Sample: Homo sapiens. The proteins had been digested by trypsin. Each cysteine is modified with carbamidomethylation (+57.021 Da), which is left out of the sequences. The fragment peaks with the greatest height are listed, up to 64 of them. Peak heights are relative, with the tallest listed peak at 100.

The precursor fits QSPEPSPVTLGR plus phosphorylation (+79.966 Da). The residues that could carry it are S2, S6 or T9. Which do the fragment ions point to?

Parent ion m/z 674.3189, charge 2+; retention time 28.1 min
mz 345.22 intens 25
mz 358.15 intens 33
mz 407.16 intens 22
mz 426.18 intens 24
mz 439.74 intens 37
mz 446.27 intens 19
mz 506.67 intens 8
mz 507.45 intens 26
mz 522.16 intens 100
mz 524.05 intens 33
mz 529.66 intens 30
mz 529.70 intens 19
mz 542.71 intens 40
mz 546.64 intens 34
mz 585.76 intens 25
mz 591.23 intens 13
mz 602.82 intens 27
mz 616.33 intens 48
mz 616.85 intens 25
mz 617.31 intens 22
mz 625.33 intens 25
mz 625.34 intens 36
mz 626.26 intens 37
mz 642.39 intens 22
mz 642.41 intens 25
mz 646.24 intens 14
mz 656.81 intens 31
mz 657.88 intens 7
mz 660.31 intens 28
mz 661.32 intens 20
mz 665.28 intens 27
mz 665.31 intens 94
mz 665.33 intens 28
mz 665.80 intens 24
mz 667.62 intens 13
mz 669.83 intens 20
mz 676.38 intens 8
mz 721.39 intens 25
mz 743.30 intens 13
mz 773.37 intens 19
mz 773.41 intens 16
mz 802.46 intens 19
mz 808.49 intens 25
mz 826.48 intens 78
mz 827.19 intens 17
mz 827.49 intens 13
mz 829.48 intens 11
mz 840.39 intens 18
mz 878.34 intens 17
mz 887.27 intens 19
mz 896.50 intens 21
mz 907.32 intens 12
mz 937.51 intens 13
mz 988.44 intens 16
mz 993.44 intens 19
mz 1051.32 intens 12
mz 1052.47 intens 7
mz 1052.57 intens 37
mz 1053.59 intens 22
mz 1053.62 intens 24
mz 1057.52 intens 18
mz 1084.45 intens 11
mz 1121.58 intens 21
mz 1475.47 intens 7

The modified residue is S2: QS[+79.9663]PEPSPVTLGR. Fits S2, not S6: b4 at 522.16, y8 at 826.48 and y10 at 1052.57. Putting the modification on S2 matches b4 at 522.16, y8 at 826.48 and y10 at 1052.57; putting it on T9 does not.

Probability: 99%
Peaks accounted for: 345.22 is y3; 446.27 is y4; 522.16 is b4; 625.33 is p-H3PO4^2; 642.39 is y6; 665.31 is p-H2O^2; 665.80 is p-NH3^2; 826.48 is y8; 937.51 is y9-H2O; 1052.57 is y10; 1121.58 is y11-H3PO4